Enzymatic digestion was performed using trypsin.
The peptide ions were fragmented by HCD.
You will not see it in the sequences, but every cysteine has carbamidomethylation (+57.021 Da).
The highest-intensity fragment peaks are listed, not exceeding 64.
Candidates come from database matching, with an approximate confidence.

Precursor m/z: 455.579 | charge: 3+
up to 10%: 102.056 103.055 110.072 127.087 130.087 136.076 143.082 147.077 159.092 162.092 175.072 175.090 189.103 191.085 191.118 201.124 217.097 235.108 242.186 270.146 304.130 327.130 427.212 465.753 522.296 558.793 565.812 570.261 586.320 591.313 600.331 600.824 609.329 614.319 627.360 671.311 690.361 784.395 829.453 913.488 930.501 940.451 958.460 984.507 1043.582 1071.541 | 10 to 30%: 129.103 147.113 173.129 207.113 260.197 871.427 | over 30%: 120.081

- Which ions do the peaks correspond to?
  y1 +K (147.113), y2 +L (260.197), y5 +PND (586.320), y7 +SR (829.453), y8 +T (930.501), y8 2+ (465.753), y9 +I (1043.582), y9 2+ (522.296), y10 2+ +S (565.812), y11 2+ +S (609.329), b2 +FS (235.108), y1-H2O (129.103), y1-NH3 (130.087), y2-H2O (242.186), b2-H2O (217.097), b3-H2O (304.130), a2 (207.113), SS-CO internal (147.077), SI-CO internal (173.129), SS internal (175.072), SI internal (201.124), PND internal (327.130), imm(F) (120.081)

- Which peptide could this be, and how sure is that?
  FSSITSRPNDLK
Confidence in the match: 99%
Other contenders: none in contention

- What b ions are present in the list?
  b2.